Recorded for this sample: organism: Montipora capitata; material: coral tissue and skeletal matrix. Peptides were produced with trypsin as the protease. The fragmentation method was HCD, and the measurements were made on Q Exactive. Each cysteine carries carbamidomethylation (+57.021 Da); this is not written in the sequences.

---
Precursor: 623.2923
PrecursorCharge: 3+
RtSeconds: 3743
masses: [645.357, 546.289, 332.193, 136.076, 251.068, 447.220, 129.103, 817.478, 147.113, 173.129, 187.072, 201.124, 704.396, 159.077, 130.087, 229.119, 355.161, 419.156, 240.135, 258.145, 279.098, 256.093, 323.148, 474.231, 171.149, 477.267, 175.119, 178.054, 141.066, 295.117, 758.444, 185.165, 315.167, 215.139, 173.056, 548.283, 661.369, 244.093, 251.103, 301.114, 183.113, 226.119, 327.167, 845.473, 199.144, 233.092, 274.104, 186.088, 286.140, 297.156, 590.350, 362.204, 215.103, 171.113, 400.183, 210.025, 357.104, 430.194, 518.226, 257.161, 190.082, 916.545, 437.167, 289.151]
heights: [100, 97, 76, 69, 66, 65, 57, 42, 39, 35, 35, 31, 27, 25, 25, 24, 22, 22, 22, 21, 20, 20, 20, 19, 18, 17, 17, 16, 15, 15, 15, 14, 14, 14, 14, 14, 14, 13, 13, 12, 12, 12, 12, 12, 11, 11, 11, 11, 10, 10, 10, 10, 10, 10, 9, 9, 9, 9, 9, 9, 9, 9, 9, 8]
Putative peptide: YDGTVEADGDSLVVDGQK, probability 99%
Mods: none
Calculated mass: 1866.8483 Da
Share of listed intensity explained: 68%
Residues whose order the peaks leave open: Y1-D2, G3-T4, V5-D10, G16-Q17
Peak assignments: 645.357 y6; 546.289 y5; 332.193 y3; 136.076 imm(Y); 447.220 y4; 129.103 y1-H2O; 147.113 y1; 173.129 int. TV-CO; 187.072 int. AD; 201.124 int. TV; 159.077 int. GT; 130.087 y1-NH3; 229.119 int. VE; 419.156 b4-H2O; 258.145 y2-NH3; 279.098 b2; 256.093 int. DGT-H2O; 171.149 int. VV-CO; 141.066 int. GT-H2O; 758.444 y7; 315.167 y3-NH3; 173.056 int. DG; 244.093 int. ADG; 251.103 a2; 301.114 int. DGQ; 183.113 int. TV-H2O; 845.473 y8; 199.144 int. VV; 274.104 int. DGT; 186.088 int. GQ; 215.103 int. VD; 400.183 int. VDGQ; 430.194 y4-NH3; 518.226 b5-H2O; 257.161 y2-H2O; 437.167 b4